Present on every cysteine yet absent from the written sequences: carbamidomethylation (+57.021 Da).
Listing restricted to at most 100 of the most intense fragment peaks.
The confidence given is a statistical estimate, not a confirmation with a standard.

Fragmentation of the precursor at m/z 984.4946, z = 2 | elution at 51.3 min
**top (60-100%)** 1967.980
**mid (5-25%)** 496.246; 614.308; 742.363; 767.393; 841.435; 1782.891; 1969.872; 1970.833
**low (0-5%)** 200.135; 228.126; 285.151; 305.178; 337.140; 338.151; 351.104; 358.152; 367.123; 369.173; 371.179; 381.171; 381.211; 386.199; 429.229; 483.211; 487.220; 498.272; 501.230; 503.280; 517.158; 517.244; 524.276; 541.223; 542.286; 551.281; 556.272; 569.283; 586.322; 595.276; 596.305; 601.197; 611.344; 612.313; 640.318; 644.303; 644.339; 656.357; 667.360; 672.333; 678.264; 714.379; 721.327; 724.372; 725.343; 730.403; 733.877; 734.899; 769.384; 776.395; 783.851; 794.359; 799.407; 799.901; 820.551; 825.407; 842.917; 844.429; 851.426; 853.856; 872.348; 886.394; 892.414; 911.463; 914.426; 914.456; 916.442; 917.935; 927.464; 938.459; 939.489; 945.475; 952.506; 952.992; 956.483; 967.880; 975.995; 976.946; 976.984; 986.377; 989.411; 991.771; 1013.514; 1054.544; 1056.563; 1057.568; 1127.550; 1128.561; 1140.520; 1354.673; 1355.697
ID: GQVSELGAVNVM[Oxidation]TGIYTGR [99%]
PTMs: oxidation on M12
Elemental formula: C83H138N24O29S
Theoretical neutral mass: 1966.9782 Da
Mass error: -1.8 ppm
Intensity explained: 56%
Bonds covered: 10 of 18
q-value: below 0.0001
Stretches of unproven order: G1-Q2, S4-E5, G7-A8, T13-I15, Y16-R19
Fragment ions:
- 285.151: b3
- 429.229: VSEL internal
- 483.211: b5-H2O
- 496.246: y4
- 501.230: b5
- 596.305: b6-H2O
- 614.308: b6
- 640.318: y12-H2O(2+)
- 724.372: b8-H2O
- 725.343: b8-NH3
- 742.363: b8
- 767.393: y7
- 841.435: b9
- 914.426: y8
- 938.459: b10-NH3
- 975.995: parent-NH3(2+)
- 1013.514: y9
- 1054.544: b11
- 1127.550: y10
- 1128.561: y10 M+1
- 1354.673: y13
- 1782.891: y17
- 1967.980: parent

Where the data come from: enzyme=trypsin.